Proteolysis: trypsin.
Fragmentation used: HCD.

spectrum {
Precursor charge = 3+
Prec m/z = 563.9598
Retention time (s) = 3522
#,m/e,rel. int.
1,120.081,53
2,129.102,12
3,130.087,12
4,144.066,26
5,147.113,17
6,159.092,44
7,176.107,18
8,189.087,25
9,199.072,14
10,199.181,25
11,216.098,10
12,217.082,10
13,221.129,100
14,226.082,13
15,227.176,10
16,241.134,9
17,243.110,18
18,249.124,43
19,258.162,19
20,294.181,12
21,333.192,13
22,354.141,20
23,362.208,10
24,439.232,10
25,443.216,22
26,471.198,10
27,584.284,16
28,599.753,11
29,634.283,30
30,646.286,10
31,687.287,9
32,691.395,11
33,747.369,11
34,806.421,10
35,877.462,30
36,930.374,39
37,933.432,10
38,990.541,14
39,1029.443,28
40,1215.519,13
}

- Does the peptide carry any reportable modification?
  No modification to report.

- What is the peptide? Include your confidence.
  * DTQNQLIADHFLFK - 99%

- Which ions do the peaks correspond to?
  147.113 [y1 +K], 294.181 [y2 +F], 691.395 [y5 +HFL], 806.421 [y6 +D], 877.462 [y7 +A], 439.232 [y7++], 990.541 [y8 +I], 217.082 [b2 +DT], 129.102 [y1-H2O], 130.087 [y1-NH3], 199.072 [b2-H2O], 189.087 [a2], 471.198 [ADHF internal], 120.081 [imm(F)]
Another precursor seems to contribute: TFLIWVNEEDHMR (3+), giving 249.124 [b2], 362.208 [b3], 443.216 [y3], 687.287 [y5], 930.374 [y7], 1029.443 [y8], 1215.519 [y9]